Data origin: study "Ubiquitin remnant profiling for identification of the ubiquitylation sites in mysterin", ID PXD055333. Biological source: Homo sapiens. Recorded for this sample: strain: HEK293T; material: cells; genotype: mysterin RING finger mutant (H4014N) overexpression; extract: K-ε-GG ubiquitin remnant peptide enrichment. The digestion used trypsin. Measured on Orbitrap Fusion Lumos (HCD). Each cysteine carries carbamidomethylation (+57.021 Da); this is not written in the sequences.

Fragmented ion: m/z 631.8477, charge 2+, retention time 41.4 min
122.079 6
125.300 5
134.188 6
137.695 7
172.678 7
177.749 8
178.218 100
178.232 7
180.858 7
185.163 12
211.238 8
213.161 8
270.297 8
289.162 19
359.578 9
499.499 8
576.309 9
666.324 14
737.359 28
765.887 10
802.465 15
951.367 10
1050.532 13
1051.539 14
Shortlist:
  IVAK(gg)AVYDNR	90%
Mods: a diglycine remnant of ubiquitin on K4
Formula: C55H91N17O17
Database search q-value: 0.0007
Source protein: E3 ubiquitin-protein ligase HUWE1 (HUWE1, Q7Z6Z7)
Organism: Homo sapiens
Order not shown by the fragments: I1-V2, A3-K4, V6-D8, N9-R10
Peak assignments:
a(2) 185.163
b(2) 213.161
y(2) 289.162
y(5) 666.324
y(6) 737.359
y(8) 1050.532
y(8) iso1 1051.539